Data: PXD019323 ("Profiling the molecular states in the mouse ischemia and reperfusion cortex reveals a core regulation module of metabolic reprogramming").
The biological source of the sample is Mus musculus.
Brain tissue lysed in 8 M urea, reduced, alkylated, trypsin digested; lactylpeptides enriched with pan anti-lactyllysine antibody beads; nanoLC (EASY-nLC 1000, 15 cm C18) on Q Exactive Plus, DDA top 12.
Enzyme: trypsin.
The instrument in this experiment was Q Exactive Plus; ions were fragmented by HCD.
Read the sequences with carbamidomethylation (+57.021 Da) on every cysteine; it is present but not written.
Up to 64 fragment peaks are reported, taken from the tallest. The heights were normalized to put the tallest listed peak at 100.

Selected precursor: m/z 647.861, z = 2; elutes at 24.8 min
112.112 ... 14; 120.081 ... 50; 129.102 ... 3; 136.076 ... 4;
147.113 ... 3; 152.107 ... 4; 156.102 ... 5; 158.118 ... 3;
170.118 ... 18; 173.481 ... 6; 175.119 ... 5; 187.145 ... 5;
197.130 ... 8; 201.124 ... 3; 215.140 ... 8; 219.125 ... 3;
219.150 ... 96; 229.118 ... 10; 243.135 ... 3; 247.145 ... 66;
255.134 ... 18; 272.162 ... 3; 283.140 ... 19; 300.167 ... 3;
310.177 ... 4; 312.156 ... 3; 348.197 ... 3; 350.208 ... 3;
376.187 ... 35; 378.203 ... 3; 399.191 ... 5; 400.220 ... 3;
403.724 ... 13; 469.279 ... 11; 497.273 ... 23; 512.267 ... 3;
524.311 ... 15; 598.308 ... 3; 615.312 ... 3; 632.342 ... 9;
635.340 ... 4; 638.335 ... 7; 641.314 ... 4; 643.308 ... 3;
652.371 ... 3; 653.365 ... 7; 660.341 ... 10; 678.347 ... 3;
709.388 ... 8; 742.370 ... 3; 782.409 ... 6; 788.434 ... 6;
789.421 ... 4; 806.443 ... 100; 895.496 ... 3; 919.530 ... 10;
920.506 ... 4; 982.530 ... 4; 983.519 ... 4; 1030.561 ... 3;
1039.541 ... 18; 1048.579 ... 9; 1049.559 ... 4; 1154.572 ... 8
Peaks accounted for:
120.08 imm F
129.10 y1-H2O
136.08 imm Y
147.11 y1
201.12 int. VE-CO
215.14 int. EI-CO
219.15 a2
229.12 int. VE
243.14 int. EI
247.15 b2
283.14 int. PGQ
310.18 y2
350.21 int. K(+86.04)Y-CO
376.19 b3
378.20 int. K(+86.04)Y
400.22 int. GQK(+86.04)
403.72 y6++
497.27 int. PGQK(+86.04)
524.31 y3
635.34 y4-NH3
652.37 y4
660.34 int. PGQK(+86.04)Y
709.39 y5
789.42 y6-NH3
806.44 y6
919.53 y7
1030.56 y8-H2O
1048.58 y8
Candidate: FVEIPGQK(+86.04)YK, 90%
Modifications: hydroxyisobutyrylation on K8
Formula: C62H95N13O17
Calculated mass: 1293.6969 Da
Matched intensity: 70%
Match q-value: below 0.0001
Taxon: Mus musculus
Stretches of unproven order: F1-V2